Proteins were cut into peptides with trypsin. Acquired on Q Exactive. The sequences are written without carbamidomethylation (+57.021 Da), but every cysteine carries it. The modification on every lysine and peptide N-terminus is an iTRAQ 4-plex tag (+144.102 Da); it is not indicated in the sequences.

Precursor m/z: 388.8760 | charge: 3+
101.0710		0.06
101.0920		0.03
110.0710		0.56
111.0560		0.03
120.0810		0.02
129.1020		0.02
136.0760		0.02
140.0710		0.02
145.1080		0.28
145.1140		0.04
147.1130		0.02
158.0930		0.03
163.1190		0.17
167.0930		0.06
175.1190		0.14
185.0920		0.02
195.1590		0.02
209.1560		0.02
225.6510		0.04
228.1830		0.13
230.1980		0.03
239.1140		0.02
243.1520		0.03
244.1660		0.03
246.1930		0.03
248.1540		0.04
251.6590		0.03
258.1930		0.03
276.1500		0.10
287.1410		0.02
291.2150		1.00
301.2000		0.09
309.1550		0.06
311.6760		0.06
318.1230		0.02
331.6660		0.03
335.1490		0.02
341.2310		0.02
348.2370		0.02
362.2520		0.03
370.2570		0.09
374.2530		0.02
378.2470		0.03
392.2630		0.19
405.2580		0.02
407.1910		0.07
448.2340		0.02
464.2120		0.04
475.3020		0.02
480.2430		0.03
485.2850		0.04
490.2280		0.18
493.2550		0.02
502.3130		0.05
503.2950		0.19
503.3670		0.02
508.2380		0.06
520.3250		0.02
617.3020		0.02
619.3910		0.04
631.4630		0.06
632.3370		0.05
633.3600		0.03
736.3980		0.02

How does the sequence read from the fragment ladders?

Precursor neutral mass is 1163.606 Da (m/z 388.8760, charge state 3+).

From the C-terminus, the y series, with water plus one proton (19.018) as its origin:
y1 291.2150: +272.1972 = K(+144.10)
y2 392.2630: +101.0480 = T
y3 520.3250: +128.0620 = Q
From: last y ion; to: whole peptide (MH+); difference: 644.29 = a gap, left open

From the N-terminus, the b series, with one proton (1.007) as its origin:
b1 276.1500: +275.1427 = M with the terminal +144.10
b2 407.1910: +131.0410 = M
b3 508.2380: +101.0470 = T

Given the precursor mass, the b ion at 508.2380 and the y ion at 520.3250 break bonds that are 137.06 apart: H

We match the spectrum to MMTHQTK, calculated mass 1163.603 Da.

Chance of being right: 98%
Assigned peaks: 291.2150 (y1), 110.0710 (H immonium), 145.1080 (whole tag), 392.2630 (y2), 503.2950 (y3-NH3), 490.2280 (b3-H2O), 276.1500 (b1), 407.1910 (b2), 101.0710 (Q immonium), 508.2380 (b3), 502.3130 (y3-H2O), 248.1540 (a1), 251.6590 (y3-H2O++), 480.2430 (a3), 520.3250 (y3), 374.2530 (y2-H2O), 239.1140 (internal TH)